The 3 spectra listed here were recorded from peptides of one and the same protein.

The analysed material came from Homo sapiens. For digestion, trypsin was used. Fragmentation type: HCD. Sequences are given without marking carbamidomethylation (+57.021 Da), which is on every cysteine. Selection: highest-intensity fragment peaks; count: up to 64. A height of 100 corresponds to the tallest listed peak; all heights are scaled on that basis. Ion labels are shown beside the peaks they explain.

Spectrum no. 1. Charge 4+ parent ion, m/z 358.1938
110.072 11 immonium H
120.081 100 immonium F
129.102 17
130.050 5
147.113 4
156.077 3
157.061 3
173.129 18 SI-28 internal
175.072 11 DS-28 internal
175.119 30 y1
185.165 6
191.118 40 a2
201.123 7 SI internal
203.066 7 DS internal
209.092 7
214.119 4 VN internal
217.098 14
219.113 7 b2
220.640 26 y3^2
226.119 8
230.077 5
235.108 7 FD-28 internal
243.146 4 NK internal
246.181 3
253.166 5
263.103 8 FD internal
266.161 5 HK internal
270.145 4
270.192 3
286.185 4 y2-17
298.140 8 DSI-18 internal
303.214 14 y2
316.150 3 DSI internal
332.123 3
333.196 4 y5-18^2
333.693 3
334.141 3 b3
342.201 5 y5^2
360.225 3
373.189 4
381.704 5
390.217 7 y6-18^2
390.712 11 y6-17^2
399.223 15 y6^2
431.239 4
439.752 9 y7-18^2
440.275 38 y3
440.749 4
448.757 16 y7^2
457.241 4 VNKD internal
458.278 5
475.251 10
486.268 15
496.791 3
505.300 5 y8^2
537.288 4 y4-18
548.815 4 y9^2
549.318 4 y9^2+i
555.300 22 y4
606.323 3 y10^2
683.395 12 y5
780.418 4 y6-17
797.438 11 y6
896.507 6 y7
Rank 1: AFDSIVNKDHKR [0.99]

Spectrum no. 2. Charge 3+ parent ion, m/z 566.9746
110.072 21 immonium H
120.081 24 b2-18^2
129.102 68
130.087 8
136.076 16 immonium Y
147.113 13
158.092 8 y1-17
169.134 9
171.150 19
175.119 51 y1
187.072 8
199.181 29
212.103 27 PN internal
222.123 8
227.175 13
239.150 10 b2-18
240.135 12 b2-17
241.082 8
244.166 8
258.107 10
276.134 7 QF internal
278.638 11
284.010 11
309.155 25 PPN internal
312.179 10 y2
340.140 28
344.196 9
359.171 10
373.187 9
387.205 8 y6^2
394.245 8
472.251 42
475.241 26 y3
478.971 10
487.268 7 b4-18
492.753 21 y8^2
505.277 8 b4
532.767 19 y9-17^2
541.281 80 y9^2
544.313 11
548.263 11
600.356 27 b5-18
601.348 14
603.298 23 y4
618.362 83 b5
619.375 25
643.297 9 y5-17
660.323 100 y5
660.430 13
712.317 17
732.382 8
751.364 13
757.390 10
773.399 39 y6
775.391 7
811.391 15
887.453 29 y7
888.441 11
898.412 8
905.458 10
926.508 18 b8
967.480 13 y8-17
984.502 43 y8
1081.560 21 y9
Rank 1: KQFTLPPNLGQYHR [0.99]

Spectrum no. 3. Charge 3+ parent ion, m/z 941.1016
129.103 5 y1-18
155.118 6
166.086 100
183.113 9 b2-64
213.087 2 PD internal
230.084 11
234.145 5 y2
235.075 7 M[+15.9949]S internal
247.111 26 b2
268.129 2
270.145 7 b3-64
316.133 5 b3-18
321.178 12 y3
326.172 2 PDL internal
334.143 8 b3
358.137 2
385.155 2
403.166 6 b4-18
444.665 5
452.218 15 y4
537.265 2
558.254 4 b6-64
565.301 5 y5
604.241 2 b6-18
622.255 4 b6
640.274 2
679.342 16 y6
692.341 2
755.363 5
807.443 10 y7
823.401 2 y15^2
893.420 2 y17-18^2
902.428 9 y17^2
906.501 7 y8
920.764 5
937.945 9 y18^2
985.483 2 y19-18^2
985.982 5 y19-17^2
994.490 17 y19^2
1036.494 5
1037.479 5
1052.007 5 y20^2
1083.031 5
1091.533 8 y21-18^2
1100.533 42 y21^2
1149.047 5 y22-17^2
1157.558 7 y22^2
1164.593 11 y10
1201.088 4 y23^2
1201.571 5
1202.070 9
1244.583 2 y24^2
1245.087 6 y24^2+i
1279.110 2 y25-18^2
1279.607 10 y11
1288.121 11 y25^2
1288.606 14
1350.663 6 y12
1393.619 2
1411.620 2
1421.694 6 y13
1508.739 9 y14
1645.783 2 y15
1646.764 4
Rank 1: VM[+15.9949]SSSNPDLAGTHSAADEEVKNIMSSK [0.99]

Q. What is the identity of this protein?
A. Dedicator of cytokinesis protein 8 (DOCK8, Q8NF50).